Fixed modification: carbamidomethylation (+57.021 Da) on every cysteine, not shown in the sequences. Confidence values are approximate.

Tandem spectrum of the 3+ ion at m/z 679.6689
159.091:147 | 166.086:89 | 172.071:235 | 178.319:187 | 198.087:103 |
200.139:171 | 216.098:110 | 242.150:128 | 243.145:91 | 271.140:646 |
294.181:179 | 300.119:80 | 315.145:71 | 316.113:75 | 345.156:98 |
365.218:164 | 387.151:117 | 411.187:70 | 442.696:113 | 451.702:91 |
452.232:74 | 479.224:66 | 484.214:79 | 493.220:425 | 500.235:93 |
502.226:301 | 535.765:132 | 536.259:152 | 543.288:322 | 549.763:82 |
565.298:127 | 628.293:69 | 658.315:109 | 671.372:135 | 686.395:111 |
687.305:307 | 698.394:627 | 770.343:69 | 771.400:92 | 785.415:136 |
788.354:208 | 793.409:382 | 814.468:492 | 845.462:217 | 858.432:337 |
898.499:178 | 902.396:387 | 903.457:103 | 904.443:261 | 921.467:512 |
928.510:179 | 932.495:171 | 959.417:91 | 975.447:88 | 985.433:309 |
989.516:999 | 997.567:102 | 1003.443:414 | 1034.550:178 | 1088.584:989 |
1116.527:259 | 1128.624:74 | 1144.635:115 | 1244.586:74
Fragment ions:
166.086,y1
294.181,y2
365.218,y3
565.298,y5
793.409,y7
921.467,y8
1034.550,y9
904.443,y16(2+)
687.305,b6
788.354,b7
902.396,b8
451.702,b8(2+)
1003.443,b9
502.226,b9(2+)
1116.527,b10
1244.586,b11
903.457,y8-H2O
452.232,y8-H2O(2+)
484.214,b4-NH3
770.343,b7-H2O
442.696,b8-H2O(2+)
985.433,b9-H2O
493.220,b9-H2O(2+)
549.763,b10-H2O(2+)
975.447,a9
316.113,internal DAE
387.151,internal DAEA
Proposed peptides:
1. TQRDADTNTLQLDAEAKF - firm, 99%
Theoretical neutral mass: 2035.9811 Da; Error: +1.9 ppm; Explained intensity: 40%; Bonds covered: 11 of 17; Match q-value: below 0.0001; Neutral mass: 2035.985 Da
Likely also present: NGVVGSFPALNQR, 2+, precursor 679.86. Ions: b2 172.071, b3 271.140, y6 698.394, y7 845.462, y8 932.495, y9 989.516, y10 1088.584

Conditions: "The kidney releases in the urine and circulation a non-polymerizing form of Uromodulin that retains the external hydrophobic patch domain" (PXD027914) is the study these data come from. Conditions of this sample: organism: Homo sapiens; method: Orbitrap Fusion Lumos, trypsin digest, EThcD. enzyme=trypsin. MS/MS fragmentation: HCD.